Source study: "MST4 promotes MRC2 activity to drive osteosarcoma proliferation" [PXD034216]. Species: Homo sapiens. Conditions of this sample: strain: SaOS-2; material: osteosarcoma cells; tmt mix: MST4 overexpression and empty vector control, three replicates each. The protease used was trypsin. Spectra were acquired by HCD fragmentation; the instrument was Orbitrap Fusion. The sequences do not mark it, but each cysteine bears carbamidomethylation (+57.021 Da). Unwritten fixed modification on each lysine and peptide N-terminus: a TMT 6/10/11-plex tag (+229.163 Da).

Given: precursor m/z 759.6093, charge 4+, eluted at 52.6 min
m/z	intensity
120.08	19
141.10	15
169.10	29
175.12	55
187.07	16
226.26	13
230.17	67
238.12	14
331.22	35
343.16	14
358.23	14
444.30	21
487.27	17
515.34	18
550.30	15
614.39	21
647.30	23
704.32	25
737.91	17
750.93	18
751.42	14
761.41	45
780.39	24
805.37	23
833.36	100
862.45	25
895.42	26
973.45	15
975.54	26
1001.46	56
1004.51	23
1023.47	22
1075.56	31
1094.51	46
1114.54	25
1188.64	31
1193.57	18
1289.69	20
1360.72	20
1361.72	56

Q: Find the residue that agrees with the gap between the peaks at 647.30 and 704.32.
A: The gap comes to 57.02. The residue that fits is glycine (G), residue mass 57.02.

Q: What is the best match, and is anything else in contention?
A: QECGEPALPSASEEQVAQDTEEVFR (99%)

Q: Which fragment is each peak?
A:
833.36	b5
230.17	whole tag
1001.46	b7
175.12	y1
1094.51	y9
169.10	PA internal
895.42	y7
704.32	b4
1114.54	b8
780.39	y6
647.30	b3
805.37	a5
1023.47	y8
120.08	F immonium
1193.57	y10
487.27	b2
187.07	GE internal
141.10	PA-28 internal
550.30	y4
973.45	a7
358.23	b1
343.16	PSAS internal

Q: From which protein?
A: Bcl-2 homologous antagonist/killer (BAK1, Q16611), residues 12 to 36.

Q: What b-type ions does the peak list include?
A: b1, b2, b3, b4, b5, b7 and b8.

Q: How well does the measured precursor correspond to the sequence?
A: The calculated m/z is 759.6080, so the error is +1.7 ppm.

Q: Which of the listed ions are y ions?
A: y1, y4, y6, y7, y8, y9 and y10.